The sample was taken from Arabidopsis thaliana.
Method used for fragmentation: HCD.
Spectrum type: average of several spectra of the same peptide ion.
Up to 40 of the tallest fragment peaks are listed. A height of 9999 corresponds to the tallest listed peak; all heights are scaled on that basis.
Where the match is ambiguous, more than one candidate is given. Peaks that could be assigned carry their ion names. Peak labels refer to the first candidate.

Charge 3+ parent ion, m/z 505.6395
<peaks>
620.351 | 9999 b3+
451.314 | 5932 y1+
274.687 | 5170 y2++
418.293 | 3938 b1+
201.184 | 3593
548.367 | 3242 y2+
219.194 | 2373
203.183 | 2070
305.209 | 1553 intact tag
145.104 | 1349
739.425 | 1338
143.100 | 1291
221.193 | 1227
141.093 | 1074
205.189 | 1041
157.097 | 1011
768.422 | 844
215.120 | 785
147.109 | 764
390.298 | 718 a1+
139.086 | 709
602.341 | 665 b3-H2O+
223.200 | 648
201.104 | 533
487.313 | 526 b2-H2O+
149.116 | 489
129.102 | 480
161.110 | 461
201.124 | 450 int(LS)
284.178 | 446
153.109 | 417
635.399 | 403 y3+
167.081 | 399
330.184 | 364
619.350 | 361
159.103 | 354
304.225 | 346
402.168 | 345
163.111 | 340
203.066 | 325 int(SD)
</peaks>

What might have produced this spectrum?
[iTRAQ8plex]-ISDFLSPK[iTRAQ8plex] [high]

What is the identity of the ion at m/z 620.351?
Peak at m/z 620.351, assigned b3+: the first 3 residues (ISD), charge 1+.